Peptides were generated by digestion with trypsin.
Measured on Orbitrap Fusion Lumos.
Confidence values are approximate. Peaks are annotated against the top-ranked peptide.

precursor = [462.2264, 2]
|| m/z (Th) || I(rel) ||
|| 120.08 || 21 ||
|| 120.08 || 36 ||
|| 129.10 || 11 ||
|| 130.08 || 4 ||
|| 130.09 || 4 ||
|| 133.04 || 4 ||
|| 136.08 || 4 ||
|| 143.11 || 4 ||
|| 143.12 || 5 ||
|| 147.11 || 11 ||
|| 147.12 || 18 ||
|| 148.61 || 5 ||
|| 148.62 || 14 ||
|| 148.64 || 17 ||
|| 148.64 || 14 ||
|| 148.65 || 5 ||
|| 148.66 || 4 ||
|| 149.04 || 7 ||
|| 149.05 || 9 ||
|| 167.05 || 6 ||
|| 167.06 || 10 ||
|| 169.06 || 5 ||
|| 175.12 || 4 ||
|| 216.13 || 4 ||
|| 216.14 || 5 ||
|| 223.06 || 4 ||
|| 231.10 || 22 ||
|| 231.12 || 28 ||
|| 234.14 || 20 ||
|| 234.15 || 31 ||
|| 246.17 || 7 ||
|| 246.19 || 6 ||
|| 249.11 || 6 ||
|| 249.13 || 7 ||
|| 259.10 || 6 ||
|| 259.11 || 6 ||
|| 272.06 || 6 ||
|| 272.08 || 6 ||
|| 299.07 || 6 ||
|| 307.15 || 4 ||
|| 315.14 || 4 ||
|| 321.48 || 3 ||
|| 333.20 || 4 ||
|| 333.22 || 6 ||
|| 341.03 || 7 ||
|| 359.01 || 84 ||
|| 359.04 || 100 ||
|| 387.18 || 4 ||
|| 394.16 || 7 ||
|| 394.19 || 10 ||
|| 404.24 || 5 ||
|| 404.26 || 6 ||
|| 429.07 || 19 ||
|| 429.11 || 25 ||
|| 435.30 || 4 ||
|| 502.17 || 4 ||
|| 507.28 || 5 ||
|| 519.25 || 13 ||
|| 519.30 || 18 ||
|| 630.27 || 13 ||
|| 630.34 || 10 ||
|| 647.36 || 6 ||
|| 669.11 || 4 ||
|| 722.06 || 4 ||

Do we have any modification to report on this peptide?
The answer is no.

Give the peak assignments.
imm F 120.08
y1-H2O 129.10
y1-NH3 130.09
y1 147.12
y2-H2O 216.14
y2 234.15
a2 249.13
b2-H2O 259.11
y3 333.22
b3-H2O 387.18
y4 404.26
b4-H2O 502.17

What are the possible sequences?
EFQDAVSK, 99%

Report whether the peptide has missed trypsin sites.
No missed sites.